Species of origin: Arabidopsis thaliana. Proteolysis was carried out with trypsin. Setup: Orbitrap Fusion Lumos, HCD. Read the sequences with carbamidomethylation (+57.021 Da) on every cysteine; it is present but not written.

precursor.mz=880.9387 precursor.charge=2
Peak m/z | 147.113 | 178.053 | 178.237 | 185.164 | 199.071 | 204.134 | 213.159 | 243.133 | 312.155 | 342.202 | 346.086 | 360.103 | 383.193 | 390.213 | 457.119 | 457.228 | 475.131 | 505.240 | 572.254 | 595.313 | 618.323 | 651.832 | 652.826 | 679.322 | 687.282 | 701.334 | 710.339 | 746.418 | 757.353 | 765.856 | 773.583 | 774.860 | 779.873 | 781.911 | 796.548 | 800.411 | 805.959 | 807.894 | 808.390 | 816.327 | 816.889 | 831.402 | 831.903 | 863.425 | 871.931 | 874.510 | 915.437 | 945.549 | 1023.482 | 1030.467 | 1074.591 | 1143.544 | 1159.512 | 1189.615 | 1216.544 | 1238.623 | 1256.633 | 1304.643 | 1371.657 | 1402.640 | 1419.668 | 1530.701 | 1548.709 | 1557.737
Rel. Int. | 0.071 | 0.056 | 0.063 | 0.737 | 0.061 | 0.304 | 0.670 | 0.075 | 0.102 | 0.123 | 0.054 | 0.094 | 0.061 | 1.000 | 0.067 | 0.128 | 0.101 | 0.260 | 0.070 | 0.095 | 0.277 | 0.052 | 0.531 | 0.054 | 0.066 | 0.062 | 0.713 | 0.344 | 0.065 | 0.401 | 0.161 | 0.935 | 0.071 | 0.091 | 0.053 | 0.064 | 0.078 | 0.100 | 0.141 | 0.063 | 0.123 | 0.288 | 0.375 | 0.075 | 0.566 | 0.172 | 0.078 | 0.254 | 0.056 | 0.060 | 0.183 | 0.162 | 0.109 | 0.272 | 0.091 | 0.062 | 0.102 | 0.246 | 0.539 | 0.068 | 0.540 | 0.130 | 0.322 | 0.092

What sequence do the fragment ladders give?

From precursor m/z 880.9387 and charge 2+, the neutral mass comes to 1759.863 Da.

The y series is read from the C-terminus and starts from water plus a proton (19.018):
y1 147.113: +128.095 = K
y2 204.134: +57.021 = G
y3 390.213: +186.079 = W
y4 505.240: +115.027 = D
y5 618.323: +113.083 = L/I
y6 746.418: +128.095 = K
y7 874.510: +128.092 = K
y8 945.549: +71.039 = A
y9 1074.591: +129.042 = E
y10 1189.615: +115.024 = D
y11 1304.643: +115.028 = D
y12 1419.668: +115.025 = possibly D
y13 1548.709: +129.041 = E
From the last y ion to the whole peptide (MH+): 212.16 = a gap (could be L/I + V, in either order)

Stepping through the b ions from the N-terminus, beginning from a proton (1.007):
b2 213.159: +212.152 = a gap (could be L/I + V, in either order)
b3 342.202: +129.043 = E
b4 457.228: +115.026 = possibly D
b5 572.254: +115.026 = D
b6 687.282: +115.028 = D
b7 816.327: +129.045 = E
b ion 1143.544: +327.217 = an unassigned stretch
b ion 1256.633: +113.089 = L/I
b ion 1371.657: +115.024 = D
b ion 1557.737: +186.080 = W
Taking water and the last b ion from MH+ leaves 185.12 = a gap (could be G + K, in either order)

These singly charged ions give only part of the sequence: <gap 212.152>E<gap 115.026>DDEAKKLDWGK. Any L could be I.

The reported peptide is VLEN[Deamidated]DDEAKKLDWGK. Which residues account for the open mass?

VL accounts for the 212.152 gap (calc. 212.152).
N[Deamidated] accounts for the 115.026 gap (calc. 115.027).
Peptide mass: 1759.863 Da (calculated).

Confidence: 99%
Ions assigned:
- 147.113: y_1
- 204.134: y_2
- 390.213: y_3
- 505.240: y_4
- 618.323: y_5
- 746.418: y_6
- 874.510: y_7
- 945.549: y_8
- 1074.591: y_9
- 1189.615: y_10
- 595.313: y_10²⁺
- 1304.643: y_11
- 652.826: y_11²⁺
- 1419.668: y_12
- 710.339: y_12²⁺
- 1548.709: y_13
- 774.860: y_13²⁺
- 831.402: y_14²⁺
- 213.159: b_2
- 342.202: b_3
- 457.228: b_4
- 572.254: b_5
- 687.282: b_6
- 816.327: b_7
- 1143.544: b_10
- 1256.633: b_11
- 1371.657: b_12
- 1557.737: b_13
- 1402.640: y_12-NH3
- 701.334: y_12-H2O²⁺
- 1530.701: y_13-H2O
- 765.856: y_13-H2O²⁺
- 1238.623: b_11-H2O
- 185.164: a_2
- 871.931: parent-H2O²⁺
- 243.133: internal LE
- 346.086: internal N[Deamidated]DD
- 360.103: internal EN[Deamidated]D
- 475.131: internal EN[Deamidated]DD
- 831.903: y_14²⁺ 13C